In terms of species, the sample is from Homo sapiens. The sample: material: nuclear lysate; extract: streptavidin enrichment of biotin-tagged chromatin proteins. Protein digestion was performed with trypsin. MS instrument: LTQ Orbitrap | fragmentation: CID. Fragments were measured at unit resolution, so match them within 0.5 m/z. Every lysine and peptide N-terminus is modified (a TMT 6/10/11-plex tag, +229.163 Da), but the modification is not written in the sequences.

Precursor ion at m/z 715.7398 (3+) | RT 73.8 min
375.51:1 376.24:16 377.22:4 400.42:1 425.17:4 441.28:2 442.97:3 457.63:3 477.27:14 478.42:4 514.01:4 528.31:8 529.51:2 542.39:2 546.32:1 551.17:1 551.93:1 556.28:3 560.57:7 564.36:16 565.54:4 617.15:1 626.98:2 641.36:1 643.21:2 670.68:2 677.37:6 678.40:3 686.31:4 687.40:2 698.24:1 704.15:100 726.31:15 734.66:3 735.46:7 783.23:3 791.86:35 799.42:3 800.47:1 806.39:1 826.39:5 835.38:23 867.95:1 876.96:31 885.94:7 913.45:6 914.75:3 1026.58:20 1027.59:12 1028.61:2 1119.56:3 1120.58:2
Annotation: y1 376.24; y1+i 377.22; y2 477.27; y2+i 478.42; y3 564.36; y3+i 565.54; b9^2 626.98; y4 677.37; y4+i 678.40; b4 686.31; b4+i 687.40; b11-H2O^2 or b11-NH3^2 726.31; b12^2 791.86; b5 799.42; b5+i 800.47; b13^2 or y13-H2O^2 835.38; b14-H2O^2 876.96; b6 913.45; b7 1026.58; b7+i 1027.59; y8 1119.56; y8+i 1120.58
Match: EVDILNLPESELSTK
Match confidence: 0.99
Not ruled out: none found
Theoretical neutral mass: 2144.1982 Da
Precursor mass error: -0.3 ppm
Bonds covered: 9 of 14
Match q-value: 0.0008
Protein: AT-rich interactive domain-containing protein 4A (ARID4A, P29374)
Position in protein: 231-245
Observed mass: 2144.198 Da